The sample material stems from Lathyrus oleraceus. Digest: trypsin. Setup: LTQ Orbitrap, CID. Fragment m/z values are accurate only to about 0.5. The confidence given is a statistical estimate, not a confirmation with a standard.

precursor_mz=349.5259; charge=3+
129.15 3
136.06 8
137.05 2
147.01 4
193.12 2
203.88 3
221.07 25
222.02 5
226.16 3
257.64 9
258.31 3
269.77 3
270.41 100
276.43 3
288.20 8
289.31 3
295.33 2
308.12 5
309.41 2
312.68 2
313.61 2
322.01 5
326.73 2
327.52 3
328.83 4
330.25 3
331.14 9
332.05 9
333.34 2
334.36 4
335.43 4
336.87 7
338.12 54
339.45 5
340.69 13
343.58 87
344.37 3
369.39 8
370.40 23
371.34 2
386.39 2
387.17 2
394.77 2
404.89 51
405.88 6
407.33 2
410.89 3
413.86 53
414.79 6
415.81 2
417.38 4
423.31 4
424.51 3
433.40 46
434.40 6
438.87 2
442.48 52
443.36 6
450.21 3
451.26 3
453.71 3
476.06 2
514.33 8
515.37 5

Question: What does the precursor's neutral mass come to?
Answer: It is 1045.556 Da, since (m/z − 1.00728) × 3 gives that value.

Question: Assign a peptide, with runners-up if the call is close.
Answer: YGSPKPEIR, 99%

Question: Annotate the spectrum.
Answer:
imm(Y)	136.06
b2	221.07
y4(2+)	257.64
y2	288.20
b3	308.12
precursor-H2O(3+)	343.58
y6(2+)	370.40
y7(2+)	413.86
y8(2+)	442.48
y4	514.33

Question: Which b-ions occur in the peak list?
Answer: b2 and b3.